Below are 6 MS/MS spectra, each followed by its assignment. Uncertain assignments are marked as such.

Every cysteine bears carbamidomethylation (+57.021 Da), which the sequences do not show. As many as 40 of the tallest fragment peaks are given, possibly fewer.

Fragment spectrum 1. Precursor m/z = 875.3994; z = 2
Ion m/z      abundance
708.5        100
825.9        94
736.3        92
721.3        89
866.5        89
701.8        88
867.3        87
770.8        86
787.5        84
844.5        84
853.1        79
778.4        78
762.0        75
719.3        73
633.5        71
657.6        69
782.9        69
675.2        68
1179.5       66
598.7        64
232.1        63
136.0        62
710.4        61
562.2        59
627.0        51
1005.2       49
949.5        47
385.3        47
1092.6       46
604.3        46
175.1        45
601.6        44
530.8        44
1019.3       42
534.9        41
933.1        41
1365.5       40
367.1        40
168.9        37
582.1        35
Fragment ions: y6 = 562.2, y7 +A = 633.5, y11 = 1005.2, y12 +S = 1092.6, y13 +S = 1179.5, y15 +GE = 1365.5, b2 +AP = 168.9, b4 +SE = 385.3, b4-H2O = 367.1, parent-H2O²⁺ = 866.5
Leading candidate: APSEGESSGNSNAGSSALK - high, 90%
Precursor error: +1.7 ppm
Stretches of unproven order: A1-P2, S3-E4, G5-E6, G9-N12, G14-K19

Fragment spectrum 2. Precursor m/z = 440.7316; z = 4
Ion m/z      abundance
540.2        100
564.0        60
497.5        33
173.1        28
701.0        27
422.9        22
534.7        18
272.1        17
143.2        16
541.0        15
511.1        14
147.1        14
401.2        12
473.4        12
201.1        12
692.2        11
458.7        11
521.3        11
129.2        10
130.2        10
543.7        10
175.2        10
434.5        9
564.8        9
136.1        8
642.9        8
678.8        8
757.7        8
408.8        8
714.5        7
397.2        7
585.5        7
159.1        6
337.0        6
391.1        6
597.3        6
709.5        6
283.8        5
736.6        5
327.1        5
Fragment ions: y1 +R = 175.2, y4 +TSA = 434.5, y13²⁺ = 709.5, y13³⁺ = 473.4, b2 +EA = 201.1, b3 +A = 272.1, b10²⁺ = 521.3, b14²⁺ = 714.5, y12-H2O²⁺ = 642.9, a2 = 173.1
Leading candidate: EAAADRVRTAGLDTSAR - very high, 99%
Precursor error: +0.0 ppm
Stretches of unproven order: E1-A2, D5-A10, G11-D13, S15-A16

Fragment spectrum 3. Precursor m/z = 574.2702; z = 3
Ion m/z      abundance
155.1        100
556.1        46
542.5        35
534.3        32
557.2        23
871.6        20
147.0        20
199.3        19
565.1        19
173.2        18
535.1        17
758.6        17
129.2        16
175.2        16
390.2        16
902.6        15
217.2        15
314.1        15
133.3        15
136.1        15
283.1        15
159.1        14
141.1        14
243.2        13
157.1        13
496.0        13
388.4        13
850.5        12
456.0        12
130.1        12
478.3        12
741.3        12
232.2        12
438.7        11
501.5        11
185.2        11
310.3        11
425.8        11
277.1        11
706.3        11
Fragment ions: y1 +R = 175.2, y2 +G = 232.2, y3²⁺ +L = 173.2, y5 +VG = 501.5, y8²⁺ +FLD = 438.7, y9²⁺ +N = 496.0, y1-H2O or b3²⁺ = 157.1
Leading candidate: QSPECENFLDVGLGR - high, 90%
Precursor error: +0.1 ppm
Stretches of unproven order: Q1-E6, F8-D10, V11-G12

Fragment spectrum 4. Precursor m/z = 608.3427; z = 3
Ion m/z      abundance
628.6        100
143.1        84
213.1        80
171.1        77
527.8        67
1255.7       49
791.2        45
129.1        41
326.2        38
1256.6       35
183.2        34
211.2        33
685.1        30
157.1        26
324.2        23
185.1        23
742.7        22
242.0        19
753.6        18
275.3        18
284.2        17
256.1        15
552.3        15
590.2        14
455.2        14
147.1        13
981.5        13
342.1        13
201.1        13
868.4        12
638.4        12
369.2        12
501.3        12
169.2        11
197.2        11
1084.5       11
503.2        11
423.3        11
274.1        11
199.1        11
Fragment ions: y1 +K = 147.1, y3²⁺ +HL = 199.1, y5²⁺ +IG = 284.2, y14²⁺ = 791.2, b2 +AL = 185.1, b3 +G = 242.0, b12²⁺ = 628.6, y1-H2O = 129.1, a2 = 157.1, b7 or b13²⁺ = 685.1
Leading candidate: ALGESINEARSKIGHLK - moderate, 80%

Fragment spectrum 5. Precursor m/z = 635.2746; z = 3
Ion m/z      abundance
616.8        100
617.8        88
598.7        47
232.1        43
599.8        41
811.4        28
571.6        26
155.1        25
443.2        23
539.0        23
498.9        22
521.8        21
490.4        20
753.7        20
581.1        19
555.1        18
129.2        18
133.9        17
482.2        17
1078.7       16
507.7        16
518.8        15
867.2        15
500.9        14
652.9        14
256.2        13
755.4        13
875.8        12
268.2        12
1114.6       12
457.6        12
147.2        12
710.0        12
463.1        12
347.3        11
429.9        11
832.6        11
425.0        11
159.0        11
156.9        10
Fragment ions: y1 +K = 147.2, y4 +PAK = 443.2, y9²⁺ = 429.9, y16²⁺ = 710.0, y17²⁺ +S = 753.7, y19²⁺ +ED = 875.8, b2 +GP = 155.1, b14²⁺ = 581.1, y10-H2O²⁺ = 500.9, a3 = 256.2
Leading candidate: GPEDSGAGGTGCGGADDPAKK - high, 90%
Precursor error: +0.3 ppm
Stretches of unproven order: G1-P2, E3-D4, G6-C12, A15-D17, P18-K20

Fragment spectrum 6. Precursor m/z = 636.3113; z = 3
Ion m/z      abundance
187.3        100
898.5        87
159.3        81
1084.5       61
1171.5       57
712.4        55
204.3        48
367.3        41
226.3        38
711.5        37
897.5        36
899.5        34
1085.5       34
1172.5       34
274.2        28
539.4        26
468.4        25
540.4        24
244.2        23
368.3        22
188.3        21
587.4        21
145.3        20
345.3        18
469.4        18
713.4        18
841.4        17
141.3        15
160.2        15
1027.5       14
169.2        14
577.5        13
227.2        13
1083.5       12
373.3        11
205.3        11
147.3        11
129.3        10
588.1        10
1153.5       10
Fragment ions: y12 = 1153.5, y12²⁺ = 577.5, b2 +GE = 187.3, b9 = 841.4, b10 +G = 898.5, b11 +E = 1027.5, b2-H2O = 169.2, b10 13C = 899.5
Leading candidate: GEMGQPGPSGERGLAGPPGR - low, 45%

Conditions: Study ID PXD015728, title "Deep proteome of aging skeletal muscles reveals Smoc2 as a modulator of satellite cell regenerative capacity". Organism(s): Homo sapiens. Protein cleavage by trypsin. The experiment used Orbitrap Fusion Lumos as its mass spectrometer. Low-resolution MS/MS; allow 0.5 m/z on fragment masses.